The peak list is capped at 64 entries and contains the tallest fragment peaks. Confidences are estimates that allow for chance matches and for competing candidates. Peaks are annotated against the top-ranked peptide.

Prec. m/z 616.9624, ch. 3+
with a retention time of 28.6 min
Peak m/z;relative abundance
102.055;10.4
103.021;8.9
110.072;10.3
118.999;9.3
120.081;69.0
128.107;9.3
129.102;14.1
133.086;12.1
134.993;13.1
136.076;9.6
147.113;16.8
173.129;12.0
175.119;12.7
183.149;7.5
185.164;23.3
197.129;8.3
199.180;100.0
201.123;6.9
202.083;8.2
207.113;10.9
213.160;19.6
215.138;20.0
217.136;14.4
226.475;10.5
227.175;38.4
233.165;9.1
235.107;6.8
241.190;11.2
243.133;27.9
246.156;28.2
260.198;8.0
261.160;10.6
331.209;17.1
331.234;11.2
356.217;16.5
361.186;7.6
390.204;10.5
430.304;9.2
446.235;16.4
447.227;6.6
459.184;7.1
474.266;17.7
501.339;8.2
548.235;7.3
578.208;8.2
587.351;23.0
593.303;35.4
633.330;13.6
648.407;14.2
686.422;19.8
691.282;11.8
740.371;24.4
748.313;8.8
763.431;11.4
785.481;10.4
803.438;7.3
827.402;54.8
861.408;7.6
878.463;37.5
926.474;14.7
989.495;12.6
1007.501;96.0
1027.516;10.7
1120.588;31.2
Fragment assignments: 175.12 -> y1, 331.21 -> y3, 446.24 -> y4, 593.30 -> y5, 740.37 -> y6, 827.40 -> y7, 926.47 -> y8, 1027.52 -> y9, 202.08 -> b2, 459.18 -> b4, 102.06 -> Imm-E, 120.08 -> Imm-F, 136.08 -> Imm-Y
Likeliest peptide: NSEQYSITVSFFDVGR
Estimated probability: 99%
Elemental formula: C82H121N21O28; Cleavages seen: 10 of 15; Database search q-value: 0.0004; Source protein: DNA polymerase alpha-binding protein (CTF4, Q01454); Position in protein: 507-522; Stretches of unproven order: N1-S2, E3-Q4, Y5-I7, V14-G15
Likely also present: ILEDDFAVALK [z=2] - 147.11 -> y1, 227.18 -> b2, 260.20 -> y2, 331.23 -> y3, 356.22 -> b3, 430.30 -> y4, 501.34 -> y5, 648.41 -> y6, 763.43 -> y7, 878.46 -> y8, 1007.50 -> y9, 1120.59 -> y10

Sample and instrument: This sample is of Saccharomyces cerevisiae origin. The study asks which proteins partner with the F-box protein Dia2 of the SCF-Dia2 ubiquitin ligase in budding yeast, and which partners depend on the Dia2 TPR domain. Protein A-tagged Dia2 or Dia2∆TPR was immunoprecipitated from S-phase cell extracts. Controls were TAP tag alone and TAP-tagged Sld5 of the CMG helicase. Sample details: strain: W303 background; material: cell extract immunoprecipitate; time: mid S-phase; extract: IgG immunoprecipitation, gel lane cut into 40 slices. The sample was digested using trypsin. The data come from Orbitrap Exploris 480.